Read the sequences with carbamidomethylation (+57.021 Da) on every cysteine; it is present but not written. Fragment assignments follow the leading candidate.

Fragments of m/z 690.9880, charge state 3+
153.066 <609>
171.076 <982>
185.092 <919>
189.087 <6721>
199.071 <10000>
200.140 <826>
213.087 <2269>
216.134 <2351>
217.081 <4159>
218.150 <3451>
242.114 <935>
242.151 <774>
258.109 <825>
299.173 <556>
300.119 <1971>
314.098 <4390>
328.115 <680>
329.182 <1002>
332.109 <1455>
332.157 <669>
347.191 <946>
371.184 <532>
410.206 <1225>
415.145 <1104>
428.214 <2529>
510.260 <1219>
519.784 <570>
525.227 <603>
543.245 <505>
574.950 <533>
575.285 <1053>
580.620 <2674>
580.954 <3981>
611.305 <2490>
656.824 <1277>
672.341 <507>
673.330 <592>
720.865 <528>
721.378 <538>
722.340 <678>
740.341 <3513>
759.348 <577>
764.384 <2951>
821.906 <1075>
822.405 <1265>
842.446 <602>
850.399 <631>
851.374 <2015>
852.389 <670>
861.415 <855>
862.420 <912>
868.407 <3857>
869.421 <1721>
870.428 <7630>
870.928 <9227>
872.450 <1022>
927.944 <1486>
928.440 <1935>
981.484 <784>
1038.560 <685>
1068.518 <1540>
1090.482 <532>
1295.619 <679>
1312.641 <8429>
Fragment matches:
218.150,y2 +AK
347.191,y3 +E
510.260,y4 +Y
611.305,y5 +T
740.341,y6 +E
868.407,y7 +Q
981.484,y8 +L
1068.518,y9 +S
1312.641,y11 +PF
656.824,y11++
720.865,y12++ +K
764.384,y13++ +S
821.906,y14++ +D
870.428,y15++ +P
580.620,y15+++
927.944,y16++ +D
217.081,b2 +DT
332.109,b3 +D
1090.482,b10
200.140,y2-H2O
329.182,y3-H2O
722.340,y6-H2O
850.399,y7-H2O
851.374,y7-NH3
1295.619,y11-NH3
861.415,y15-H2O++
199.071,b2-H2O
314.098,b3-H2O
189.087,a2
185.092,internal DP-CO
213.087,internal DP
216.134,internal SK
242.151,internal LQ
258.109,internal QE
300.119,internal PDS
328.115,internal DPD
332.157,internal PFS
415.145,internal DPDS
428.214,internal PDSK
580.954,y15+++ 13C
822.405,y14++ 13C
870.928,y15++ 13C
928.440,y16++ 13C
Proposed sequence: DTDPDSKPFSLQETYEAK (prob. 0.99)
Elemental formula: C90H135N21O35 | Intensity explained: 87% | Order not fixed by the main ion series: D1-T2, P8-F9, A17-K18

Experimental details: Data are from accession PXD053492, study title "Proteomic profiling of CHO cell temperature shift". The biological source of the sample is Cricetulus griseus. Sample details: strain: CHO-K1 (monoclonal antibody producing); material: cells; medium: SFM-II; treatment: 37 °C (no shift). The protease used was trypsin. Mass spectrometer: Orbitrap Eclipse. Fragmentation method: HCD.